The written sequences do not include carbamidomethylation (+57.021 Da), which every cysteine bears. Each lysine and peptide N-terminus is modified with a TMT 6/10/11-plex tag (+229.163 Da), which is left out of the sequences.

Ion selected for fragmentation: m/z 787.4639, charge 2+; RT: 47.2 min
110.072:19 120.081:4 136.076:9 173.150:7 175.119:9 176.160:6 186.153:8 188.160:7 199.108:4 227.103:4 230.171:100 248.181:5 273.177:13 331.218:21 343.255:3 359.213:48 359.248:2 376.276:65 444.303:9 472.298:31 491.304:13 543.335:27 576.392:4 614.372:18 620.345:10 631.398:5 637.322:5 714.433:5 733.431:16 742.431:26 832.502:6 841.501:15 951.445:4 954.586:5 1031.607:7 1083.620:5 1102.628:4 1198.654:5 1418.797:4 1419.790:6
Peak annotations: 376.276 y1 +K; 491.304 y2 +D; 620.345 y3 +E; 733.431 y4 +L; 832.502 y5 +V; 1102.628 y8 +AAQ; 359.213 b1 +E; 472.298 b2 +L; 543.335 b3 +A; 614.372 b4 +A; 742.431 b5 +Q; 841.501 b6 +V; 954.586 b7 +L; 1083.620 b8 +E; 1198.654 b9 +D; 359.248 y1-NH3; 331.218 a1; 444.303 a2; 714.433 a5; 230.171 intact tag
Peptide matches:
  ELAAQVLEDK - 0.99
PTMs: only the fixed ones; Formula: C64[13C]8H122N14[15N]2O22; Precursor mass error: +0.2 ppm; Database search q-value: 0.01; Source protein: Calsequestrin-1 (Casq1, O09165); Protein's organism: Mus musculus; Observed mass: 1572.913 Da; Order taken from the database: none

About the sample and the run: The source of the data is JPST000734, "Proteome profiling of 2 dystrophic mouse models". The sample derives from Mus musculus. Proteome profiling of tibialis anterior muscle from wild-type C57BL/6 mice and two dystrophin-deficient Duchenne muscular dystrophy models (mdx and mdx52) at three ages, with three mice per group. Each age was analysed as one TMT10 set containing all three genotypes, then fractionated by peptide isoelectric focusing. Experimental condition: strain: C57BL/6 background; material: tibialis anterior muscle; health: mixed: healthy and Duchenne muscular dystrophy models; time: 80 weeks of age; multiplexed genotypes: wild type, mdx, mdx52 (3 mice each); fraction: IEF fraction 28. The digest was prepared with trypsin. Instrument used: Q Exactive. Fragmentation used: HCD.